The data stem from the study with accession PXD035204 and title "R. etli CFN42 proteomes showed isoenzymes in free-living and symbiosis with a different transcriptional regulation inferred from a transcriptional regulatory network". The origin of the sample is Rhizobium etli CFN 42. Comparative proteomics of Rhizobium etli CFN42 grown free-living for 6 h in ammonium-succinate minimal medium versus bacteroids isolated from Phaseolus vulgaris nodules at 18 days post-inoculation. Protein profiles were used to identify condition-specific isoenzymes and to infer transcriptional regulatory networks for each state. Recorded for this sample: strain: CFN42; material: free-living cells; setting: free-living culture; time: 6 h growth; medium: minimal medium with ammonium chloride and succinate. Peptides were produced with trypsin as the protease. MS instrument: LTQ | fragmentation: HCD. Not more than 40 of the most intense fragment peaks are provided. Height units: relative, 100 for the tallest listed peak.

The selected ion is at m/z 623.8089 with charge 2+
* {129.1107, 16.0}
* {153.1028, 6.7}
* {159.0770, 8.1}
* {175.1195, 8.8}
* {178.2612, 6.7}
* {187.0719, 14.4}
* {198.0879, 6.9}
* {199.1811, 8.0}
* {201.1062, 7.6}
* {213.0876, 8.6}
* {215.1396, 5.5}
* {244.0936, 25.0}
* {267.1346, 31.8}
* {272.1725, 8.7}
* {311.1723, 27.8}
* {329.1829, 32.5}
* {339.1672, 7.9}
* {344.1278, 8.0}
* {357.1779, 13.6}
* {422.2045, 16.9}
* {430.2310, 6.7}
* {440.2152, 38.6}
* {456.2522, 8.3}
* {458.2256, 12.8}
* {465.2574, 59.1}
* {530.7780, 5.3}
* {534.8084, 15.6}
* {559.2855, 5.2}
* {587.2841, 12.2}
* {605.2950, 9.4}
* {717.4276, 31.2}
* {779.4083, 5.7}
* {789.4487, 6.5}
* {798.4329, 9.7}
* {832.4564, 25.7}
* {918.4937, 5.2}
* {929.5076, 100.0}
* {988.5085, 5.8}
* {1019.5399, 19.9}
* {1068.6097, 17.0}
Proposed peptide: DAMPDGGTLTLR
Est. probability: 90%
Modified residues: none | Molecular formula: C51H87N15O19S | Monoisotopic mass: 1245.6023 Da | Error: +0.7 ppm | Explained intensity: 45% | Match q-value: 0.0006 | Protein match: histidine kinase (RHE_CH02326, Q2K7T0) | Taxon: Rhizobium etli | Measured neutral mass: 1245.603 Da | Order not shown by the fragments: D1-A2, G6-L11
Ions assigned: 159.0770 [a_2]; 175.1195 [y_1]; 187.0719 [b_2]; 329.1829 [int(GGTL)]; 344.1278 [int(MPD)]; 456.2522 [y_9-H2O++]; 465.2574 [y_9++]; 530.7780 [y_10++]; 717.4276 [y_7]; 832.4564 [y_8]; 929.5076 [y_9]